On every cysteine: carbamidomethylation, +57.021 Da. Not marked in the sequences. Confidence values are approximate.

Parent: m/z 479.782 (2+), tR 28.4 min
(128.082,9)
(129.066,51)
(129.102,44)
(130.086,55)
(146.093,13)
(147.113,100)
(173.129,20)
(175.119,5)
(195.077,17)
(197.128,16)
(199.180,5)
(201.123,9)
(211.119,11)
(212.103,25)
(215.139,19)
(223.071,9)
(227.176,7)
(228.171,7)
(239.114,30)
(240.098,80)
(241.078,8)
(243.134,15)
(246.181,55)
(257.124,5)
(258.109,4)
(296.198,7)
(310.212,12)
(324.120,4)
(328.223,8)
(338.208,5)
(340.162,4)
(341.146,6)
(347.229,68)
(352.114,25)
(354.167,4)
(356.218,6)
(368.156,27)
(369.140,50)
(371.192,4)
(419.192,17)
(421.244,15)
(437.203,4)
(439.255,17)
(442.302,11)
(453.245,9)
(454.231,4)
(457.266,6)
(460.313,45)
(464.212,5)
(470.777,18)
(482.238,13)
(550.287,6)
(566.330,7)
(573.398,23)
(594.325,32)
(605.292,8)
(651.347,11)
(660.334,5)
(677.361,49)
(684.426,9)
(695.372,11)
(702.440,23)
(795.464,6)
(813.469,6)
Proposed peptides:
* QQELLTVK, probability 0.99
PTMs: none | Bonds covered: 6 of 7 | Precursor neutral mass: 957.549 Da | Residues whose order the peaks leave open: none
Fragment matches:
m/z 129.102: y1-H2O
m/z 130.086: y1-NH3
m/z 147.113: y1
m/z 173.129: int(TV-CO)
m/z 197.128: int(LT-H2O)
m/z 199.180: int(LL-CO)
m/z 201.123: int(TV)
m/z 215.139: int(LT)
m/z 227.176: int(LL)
m/z 228.171: y2-H2O
m/z 239.114: b2-H2O
m/z 240.098: b2-NH3
m/z 243.134: int(EL)
m/z 246.181: y2
m/z 257.124: b2
m/z 258.109: int(QE)
m/z 310.212: int(LLT-H2O)
m/z 328.223: int(LLT)
m/z 338.208: int(ELL-H2O)
m/z 347.229: y3
m/z 356.218: int(ELL)
m/z 368.156: b3-H2O
m/z 369.140: b3-NH3
m/z 371.192: int(QEL)
m/z 442.302: y4-H2O
m/z 457.266: int(ELLT)
m/z 460.313: y4
m/z 470.777: precursor-H2O(2+)
m/z 573.398: y5
m/z 594.325: b5-H2O
m/z 684.426: y6-H2O
m/z 695.372: b6-H2O
m/z 702.440: y6
m/z 813.469: y7-NH3

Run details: Sample details: run type: standard. Fragmentation type: HCD. No biological sample was used; the peptides were synthesised.